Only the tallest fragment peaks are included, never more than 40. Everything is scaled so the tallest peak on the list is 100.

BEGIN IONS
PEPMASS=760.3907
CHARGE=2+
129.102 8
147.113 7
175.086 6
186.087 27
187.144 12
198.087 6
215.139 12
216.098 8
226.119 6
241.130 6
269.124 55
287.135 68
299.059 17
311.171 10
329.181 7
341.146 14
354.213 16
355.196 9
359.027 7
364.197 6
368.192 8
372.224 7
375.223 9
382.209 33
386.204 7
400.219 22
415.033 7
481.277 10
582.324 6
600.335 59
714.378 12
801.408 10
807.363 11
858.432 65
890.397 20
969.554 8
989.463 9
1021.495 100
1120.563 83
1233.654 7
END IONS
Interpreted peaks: 147.113 (y1 +K) | 375.223 (y3 +DL) | 600.335 (y5 +PQ) | 714.378 (y6 +N) | 801.408 (y7 +S) | 858.432 (y8 +G) | 1021.495 (y9 +Y) | 1120.563 (y10 +V) | 1233.654 (y11 +I) | 186.087 (b2 +AN) | 287.135 (b3 +T) | 400.219 (b4 +I) | 129.102 (y1-H2O) | 582.324 (y5-H2O) | 269.124 (b3-H2O) | 382.209 (b4-H2O) | 481.277 (b5-H2O) | 372.224 (a4) | 187.144 (internal TI-CO) | 198.087 (internal NT-H2O) | 215.139 (internal TI) | 216.098 (internal NT) | 226.119 (internal PQ) | 311.171 (internal NTI-H2O) | 329.181 (internal NTI) | 341.146 (internal PQD)
Best match: ANTIVYGSNPQDLK
P(correct): 99%
Calculated mass: 1518.7678 Da; Error: -0.6 ppm; Explained intensity: 83%; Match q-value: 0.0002; Source protein: Peptide/opine/nickel ABC uptake transporter, substrate-binding protein (NVIE_016160, A0A060HK31); Location: 256-269; Taxon: Nitrososphaera viennensis; Stretches of unproven order: A1-N2, P10-Q11, D12-L13

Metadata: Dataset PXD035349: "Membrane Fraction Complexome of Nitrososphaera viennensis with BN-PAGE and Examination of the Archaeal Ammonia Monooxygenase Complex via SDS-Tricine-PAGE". The sample was prepared from Nitrososphaera viennensis EN76. The study characterises the membrane protein complexes of the ammonia-oxidizing archaeon Nitrososphaera viennensis to determine the subunit composition of the ammonia monooxygenase (AMO) complex. Membrane proteins from bioreactor-grown cells were separated by blue native PAGE, and gel bands were analysed by proteomics. The main AMO band was further resolved by SDS-Tricine-PAGE, and an AmoC band was digested with trypsin, chymotrypsin or GluC to distinguish AmoC homologs. Conditions of this sample: strain: EN76; material: membrane fraction; medium: freshwater medium with ammonium chloride and pyruvate; setting: continuous bioreactor culture; extract: n-dodecyl-beta-D-maltoside solubilised membrane proteins, gel bands. Digest: trypsin. What were the spectra measured on? Q Exactive HF. Fragment peaks have been charge-reduced to 1+ wherever their charge could be determined.